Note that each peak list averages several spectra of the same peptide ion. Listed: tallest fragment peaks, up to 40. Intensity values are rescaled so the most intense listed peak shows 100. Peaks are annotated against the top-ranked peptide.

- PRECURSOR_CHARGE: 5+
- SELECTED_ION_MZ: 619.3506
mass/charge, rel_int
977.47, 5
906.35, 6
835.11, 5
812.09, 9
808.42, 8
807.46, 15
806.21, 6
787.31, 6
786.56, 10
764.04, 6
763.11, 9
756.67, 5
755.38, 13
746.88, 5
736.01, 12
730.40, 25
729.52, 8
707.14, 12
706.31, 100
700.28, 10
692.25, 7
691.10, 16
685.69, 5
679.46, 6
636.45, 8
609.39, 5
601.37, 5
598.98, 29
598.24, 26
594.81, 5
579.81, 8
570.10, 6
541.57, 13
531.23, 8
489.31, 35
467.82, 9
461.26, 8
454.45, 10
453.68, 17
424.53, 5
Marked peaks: [(467.82, "y6^2"), (489.31, "b6^2"), (531.23, "b2"), (541.57, "y7^2 or y13^3"), (598.24, "y9^2"), (691.10, "y11^2"), (706.31, "y18^3"), (755.38, "y12^2"), (763.11, "y20^3"), (807.46, "b4"), (808.42, "b4 13C"), (812.09, "y13^2"), (977.47, "b6")]
Match: (itraq8)-LLFEVAPLGLLIENAGGFSSDGHK(itraq8), 0.99
Formula: C128[13C]14H226N34[15N]2O40
Calculated monoisotopic mass: 3091.7167 Da
Bonds covered: 8 of 23
Stretches of unproven order: L1-L2, F3-E4, V5-A6, P7-L11, N14-A15, G16-F18, S19-K24

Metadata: Source organism: Arabidopsis thaliana. The technique used to fragment the peptides was CID. Fragment masses are of low resolution, good to about 0.5 m/z.